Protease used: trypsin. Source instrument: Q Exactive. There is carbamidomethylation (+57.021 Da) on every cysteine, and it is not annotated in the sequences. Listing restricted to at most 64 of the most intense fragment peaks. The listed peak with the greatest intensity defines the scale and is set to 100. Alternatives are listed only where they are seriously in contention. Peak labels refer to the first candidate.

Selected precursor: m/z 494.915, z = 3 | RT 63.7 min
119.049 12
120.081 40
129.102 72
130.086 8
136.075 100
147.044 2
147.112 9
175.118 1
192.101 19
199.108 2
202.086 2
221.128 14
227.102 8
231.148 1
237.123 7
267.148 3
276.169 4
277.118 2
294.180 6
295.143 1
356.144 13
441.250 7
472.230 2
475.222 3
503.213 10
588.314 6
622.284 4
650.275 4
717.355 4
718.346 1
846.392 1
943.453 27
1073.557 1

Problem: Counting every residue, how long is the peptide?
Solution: The peptide has 11 residues.

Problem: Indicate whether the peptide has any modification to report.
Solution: None.

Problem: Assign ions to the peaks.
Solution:
147.112: y1
294.180: y2
441.250: y3
221.128: y3++
588.314: y4
717.355: y5
943.453: y7
472.230: y7++
129.102: y1-H2O
130.086: y1-NH3
276.169: y2-H2O
237.123: a2
199.108: PE-CO internal
227.102: PE internal
267.148: FF-CO internal
277.118: EF internal
295.143: FF internal
356.144: PEE internal
503.213: PEEF internal
650.275: PEEFF internal
120.081: immonium F
136.075: immonium Y

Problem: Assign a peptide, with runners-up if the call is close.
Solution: YTFKPEEFFFK
Probability correct: 99%

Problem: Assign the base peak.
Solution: m/z 136.075 is immonium Y: the immonium ion of tyrosine.

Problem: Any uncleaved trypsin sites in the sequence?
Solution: No, none.

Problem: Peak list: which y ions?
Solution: y1, y2, y3, y4, y5 and y7.

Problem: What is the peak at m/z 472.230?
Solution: At m/z 472.230 the ion is y7++, which denotes the last 7 residues (PEEFFFK), charge 2+.